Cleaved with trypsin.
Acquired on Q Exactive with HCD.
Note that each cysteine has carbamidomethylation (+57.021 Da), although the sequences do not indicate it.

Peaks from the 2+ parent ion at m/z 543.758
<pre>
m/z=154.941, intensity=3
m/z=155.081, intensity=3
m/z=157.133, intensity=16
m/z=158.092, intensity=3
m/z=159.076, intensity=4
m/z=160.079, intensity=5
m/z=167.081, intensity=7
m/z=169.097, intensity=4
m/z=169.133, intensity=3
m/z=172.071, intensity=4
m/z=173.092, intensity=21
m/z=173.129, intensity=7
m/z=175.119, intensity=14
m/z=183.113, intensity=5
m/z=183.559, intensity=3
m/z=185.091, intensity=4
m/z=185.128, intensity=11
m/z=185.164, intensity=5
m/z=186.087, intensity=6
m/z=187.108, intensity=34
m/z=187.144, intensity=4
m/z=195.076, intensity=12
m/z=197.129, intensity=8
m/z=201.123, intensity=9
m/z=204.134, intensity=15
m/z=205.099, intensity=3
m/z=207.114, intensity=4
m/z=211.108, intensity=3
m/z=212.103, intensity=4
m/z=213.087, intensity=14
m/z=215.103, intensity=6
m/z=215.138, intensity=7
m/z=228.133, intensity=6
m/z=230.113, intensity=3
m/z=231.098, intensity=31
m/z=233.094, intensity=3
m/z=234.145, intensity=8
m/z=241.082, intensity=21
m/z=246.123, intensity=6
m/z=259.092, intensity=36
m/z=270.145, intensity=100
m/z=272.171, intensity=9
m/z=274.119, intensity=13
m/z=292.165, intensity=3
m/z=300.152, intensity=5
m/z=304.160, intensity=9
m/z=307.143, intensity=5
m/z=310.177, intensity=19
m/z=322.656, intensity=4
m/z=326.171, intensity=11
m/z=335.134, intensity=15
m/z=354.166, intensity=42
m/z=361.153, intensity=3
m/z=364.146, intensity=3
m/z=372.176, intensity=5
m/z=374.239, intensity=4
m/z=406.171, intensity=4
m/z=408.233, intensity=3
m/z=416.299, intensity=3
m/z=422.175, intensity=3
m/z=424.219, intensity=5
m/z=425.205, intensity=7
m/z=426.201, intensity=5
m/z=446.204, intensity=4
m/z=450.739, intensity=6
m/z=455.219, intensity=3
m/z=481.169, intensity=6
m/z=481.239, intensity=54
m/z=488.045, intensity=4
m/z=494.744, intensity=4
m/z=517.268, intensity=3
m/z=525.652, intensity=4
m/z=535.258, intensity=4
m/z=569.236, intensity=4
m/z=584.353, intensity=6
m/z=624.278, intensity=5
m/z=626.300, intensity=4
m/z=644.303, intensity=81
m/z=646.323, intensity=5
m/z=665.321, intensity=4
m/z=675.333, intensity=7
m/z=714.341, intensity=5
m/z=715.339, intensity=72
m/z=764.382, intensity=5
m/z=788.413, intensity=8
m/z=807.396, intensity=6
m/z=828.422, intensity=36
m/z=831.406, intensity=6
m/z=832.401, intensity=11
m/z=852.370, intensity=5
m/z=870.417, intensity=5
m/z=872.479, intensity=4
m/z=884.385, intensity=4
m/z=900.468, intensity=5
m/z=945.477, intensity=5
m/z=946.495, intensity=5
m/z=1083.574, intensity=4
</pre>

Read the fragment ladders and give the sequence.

With a charge of 2+, the precursor at m/z 543.758 amounts to 1085.501 Da as a neutral molecule.

y-ion series, C-terminus onward, starting at 19.018 (water plus a proton):
y2 310.177: +291.159 = maybe K + Y; order not shown
y3 424.219: +114.042 = N
y4 481.239: +57.020 = G
y5 644.303: +163.064 = Y
y6 715.339: +71.036 = A
y7 828.422: +113.083 = L/I
Going from the last y ion to the whole peptide (MH+): 258.09 = perhaps E + E

b series, N-terminal end first, starting from the mass of a proton (1.007):
b2 259.092: +258.085 = perhaps E + E
b3 372.176: +113.084 = L/I

Putting the steps together: (258.085 Da)LAYGN(291.159 Da). This is not a full sequence. Leu and Ile weigh the same, so both are written L.

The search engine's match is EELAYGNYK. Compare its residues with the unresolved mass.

EE accounts for the 258.085 gap (calc. 258.085).
YK accounts for the 291.159 gap (calc. 291.158).
Peptide mass: 1085.503 Da (calculated).

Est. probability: 0.99
Fragment matches: 231.10 is a2; 241.08 is b2-H2O; 259.09 is b2; 292.17 is y2-H2O; 310.18 is y2; 322.66 is y5++; 335.13 is internal YGN; 354.17 is b3-H2O; 372.18 is b3; 406.17 is internal AYGN; 424.22 is y3; 425.21 is b4-H2O; 481.24 is y4; 644.30 is y5; 715.34 is y6; 828.42 is y7